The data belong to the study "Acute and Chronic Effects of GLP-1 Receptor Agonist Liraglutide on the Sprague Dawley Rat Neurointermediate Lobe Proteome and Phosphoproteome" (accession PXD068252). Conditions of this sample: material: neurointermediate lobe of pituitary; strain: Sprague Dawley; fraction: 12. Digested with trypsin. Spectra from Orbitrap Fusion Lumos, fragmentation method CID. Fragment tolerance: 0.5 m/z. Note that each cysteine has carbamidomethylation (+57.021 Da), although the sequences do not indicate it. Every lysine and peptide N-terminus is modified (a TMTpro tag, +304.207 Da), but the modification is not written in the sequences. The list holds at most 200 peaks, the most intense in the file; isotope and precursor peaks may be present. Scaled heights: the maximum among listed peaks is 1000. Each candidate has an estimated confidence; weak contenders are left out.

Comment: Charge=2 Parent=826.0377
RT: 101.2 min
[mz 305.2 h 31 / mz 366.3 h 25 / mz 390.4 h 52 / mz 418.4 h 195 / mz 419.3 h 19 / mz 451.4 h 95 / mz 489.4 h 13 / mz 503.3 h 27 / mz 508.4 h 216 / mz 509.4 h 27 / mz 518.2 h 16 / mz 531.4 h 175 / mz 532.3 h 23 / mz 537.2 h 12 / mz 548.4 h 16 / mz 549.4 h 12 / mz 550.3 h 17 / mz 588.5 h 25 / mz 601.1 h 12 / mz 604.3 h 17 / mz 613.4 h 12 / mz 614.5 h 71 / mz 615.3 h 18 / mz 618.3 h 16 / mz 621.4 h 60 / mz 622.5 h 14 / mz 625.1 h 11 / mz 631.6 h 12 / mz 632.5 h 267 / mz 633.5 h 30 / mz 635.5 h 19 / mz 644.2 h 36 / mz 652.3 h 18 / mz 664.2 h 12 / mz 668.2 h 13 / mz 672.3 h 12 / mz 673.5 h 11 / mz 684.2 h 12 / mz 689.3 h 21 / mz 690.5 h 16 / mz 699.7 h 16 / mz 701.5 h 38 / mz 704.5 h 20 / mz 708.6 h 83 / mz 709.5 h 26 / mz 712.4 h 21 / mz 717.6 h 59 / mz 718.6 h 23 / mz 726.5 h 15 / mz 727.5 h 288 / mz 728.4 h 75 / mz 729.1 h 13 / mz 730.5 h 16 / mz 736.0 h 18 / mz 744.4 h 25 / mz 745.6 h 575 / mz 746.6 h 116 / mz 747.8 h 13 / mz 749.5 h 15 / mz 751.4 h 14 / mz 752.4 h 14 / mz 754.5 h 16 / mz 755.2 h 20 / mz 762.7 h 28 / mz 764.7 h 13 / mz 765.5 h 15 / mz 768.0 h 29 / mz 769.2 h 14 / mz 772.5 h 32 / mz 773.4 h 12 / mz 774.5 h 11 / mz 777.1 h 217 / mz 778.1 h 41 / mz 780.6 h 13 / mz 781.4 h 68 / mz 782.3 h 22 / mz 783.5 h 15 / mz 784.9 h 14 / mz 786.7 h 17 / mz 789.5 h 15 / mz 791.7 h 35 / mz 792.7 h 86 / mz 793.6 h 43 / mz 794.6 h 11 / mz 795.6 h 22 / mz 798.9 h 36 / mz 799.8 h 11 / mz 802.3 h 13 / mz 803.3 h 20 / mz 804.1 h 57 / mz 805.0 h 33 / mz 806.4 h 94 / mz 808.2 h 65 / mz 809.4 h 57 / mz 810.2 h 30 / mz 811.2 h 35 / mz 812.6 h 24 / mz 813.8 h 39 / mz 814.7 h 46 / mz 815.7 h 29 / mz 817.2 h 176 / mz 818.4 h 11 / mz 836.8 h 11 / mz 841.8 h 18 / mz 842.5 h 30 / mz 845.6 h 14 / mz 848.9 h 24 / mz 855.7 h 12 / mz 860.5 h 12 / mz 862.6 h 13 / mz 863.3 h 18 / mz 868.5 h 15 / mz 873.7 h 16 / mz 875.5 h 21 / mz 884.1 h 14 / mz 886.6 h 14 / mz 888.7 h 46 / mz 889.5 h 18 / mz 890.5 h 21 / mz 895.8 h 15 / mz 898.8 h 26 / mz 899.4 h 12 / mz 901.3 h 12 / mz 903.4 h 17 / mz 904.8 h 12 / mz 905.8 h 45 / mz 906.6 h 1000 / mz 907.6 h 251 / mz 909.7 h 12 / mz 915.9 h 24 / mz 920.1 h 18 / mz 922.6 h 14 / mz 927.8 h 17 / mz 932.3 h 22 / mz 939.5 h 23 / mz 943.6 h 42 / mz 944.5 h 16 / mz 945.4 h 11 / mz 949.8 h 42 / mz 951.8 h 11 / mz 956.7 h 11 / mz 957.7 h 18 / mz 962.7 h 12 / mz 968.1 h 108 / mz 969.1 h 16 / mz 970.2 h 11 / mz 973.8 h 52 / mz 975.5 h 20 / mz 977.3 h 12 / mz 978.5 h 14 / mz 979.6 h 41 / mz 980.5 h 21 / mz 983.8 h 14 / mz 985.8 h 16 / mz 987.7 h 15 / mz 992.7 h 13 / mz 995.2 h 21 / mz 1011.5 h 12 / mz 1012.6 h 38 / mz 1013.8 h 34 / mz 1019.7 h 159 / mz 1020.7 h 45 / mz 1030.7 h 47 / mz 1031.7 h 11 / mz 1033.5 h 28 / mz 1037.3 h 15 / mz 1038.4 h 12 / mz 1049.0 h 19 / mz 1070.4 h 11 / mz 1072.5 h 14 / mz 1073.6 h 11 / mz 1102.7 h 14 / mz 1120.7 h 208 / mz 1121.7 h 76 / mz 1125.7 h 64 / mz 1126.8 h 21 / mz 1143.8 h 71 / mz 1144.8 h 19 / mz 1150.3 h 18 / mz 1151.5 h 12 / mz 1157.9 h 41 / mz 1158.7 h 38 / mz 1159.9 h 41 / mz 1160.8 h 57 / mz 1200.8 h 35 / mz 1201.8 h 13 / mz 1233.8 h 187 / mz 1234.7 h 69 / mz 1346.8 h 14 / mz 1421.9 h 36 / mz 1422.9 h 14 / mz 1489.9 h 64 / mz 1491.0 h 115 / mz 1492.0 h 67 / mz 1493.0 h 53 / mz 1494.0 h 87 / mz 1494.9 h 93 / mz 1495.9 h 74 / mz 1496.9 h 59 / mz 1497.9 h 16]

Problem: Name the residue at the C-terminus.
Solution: K, lysine.

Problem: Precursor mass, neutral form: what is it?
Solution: The calculation (m/z − 1.00728) × 2 returns 1650.061 Da.

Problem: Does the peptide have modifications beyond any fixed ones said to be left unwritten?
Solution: No, nothing to report.

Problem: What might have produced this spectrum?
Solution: LLTLPTSIGK
Confidence: 99%

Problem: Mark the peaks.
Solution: 390.4 -> a(1) | 418.4 -> b(1) | 419.3 -> b(1) 13C | 451.4 -> y(1) | 508.4 -> y(2) | 509.4 -> y(2) 13C | 531.4 -> b(2) | 532.3 -> b(2) 13C | 614.5 -> b(3)-H2O | 615.3 -> b(3)-H2O 13C | 621.4 -> y(3) | 622.5 -> y(3) 13C | 632.5 -> b(3) | 633.5 -> b(3) 13C | 708.6 -> y(4) | 709.5 -> y(4) 13C | 717.6 -> a(4) | 727.5 -> b(4)-H2O | 728.4 -> b(4)-H2O 13C | 745.6 -> b(4) | 746.6 -> b(4) 13C | 817.2 -> precursor-H2O^2 | 888.7 -> y(6)-H2O | 889.5 -> y(6)-H2O 13C | 906.6 -> y(6) | 907.6 -> y(6) 13C | 943.6 -> b(6) | 944.5 -> b(6) 13C | 1012.6 -> b(7)-H2O | 1019.7 -> y(7) | 1020.7 -> y(7) 13C | 1030.7 -> b(7) | 1031.7 -> b(7) 13C | 1120.7 -> y(8) | 1121.7 -> y(8) 13C | 1125.7 -> b(8)-H2O | 1126.8 -> b(8)-H2O 13C | 1143.8 -> b(8) | 1144.8 -> b(8) 13C | 1200.8 -> b(9) | 1201.8 -> b(9) 13C | 1233.8 -> y(9) | 1234.7 -> y(9) 13C

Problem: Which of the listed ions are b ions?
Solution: b1, b2, b3, b4, b6, b7, b8 and b9.

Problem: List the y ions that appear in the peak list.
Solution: y1, y2, y3, y4, y6, y7, y8 and y9.